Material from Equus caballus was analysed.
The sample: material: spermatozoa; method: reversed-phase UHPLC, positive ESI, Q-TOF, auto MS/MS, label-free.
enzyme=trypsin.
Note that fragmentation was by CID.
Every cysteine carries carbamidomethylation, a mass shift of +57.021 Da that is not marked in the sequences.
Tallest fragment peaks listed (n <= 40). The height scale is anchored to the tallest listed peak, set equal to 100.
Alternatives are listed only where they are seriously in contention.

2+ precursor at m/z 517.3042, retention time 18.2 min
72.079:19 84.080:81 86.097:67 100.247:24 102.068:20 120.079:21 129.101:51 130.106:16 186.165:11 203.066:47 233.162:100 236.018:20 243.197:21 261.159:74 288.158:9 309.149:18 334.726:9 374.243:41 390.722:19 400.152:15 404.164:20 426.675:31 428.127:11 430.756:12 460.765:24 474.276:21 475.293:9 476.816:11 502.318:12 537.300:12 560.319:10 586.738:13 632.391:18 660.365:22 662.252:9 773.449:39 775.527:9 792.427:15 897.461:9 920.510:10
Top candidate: LFLTGQVGAK - 0.99
Mods: none; Calculated monoisotopic mass: 1032.5968 Da; Error: -2.8 ppm; Matched intensity: 56%; Bond coverage: 5 of 9; Source protein: Galactosidase beta 1 like (GLB1L, A0A9L0TRA2); Residues: 559-568; Protein's organism: Equus caballus
Fragment assignments: V immonium at 72.079, K-NH3 immonium at 84.080, L/I immonium at 86.097, F immonium at 120.079, y1-H2O at 129.101, a2 at 233.162, b2 at 261.159, b3 at 374.243, y9²⁺ at 460.765, b4 at 475.293, b6 at 660.365, y8 at 773.449, y9 at 920.510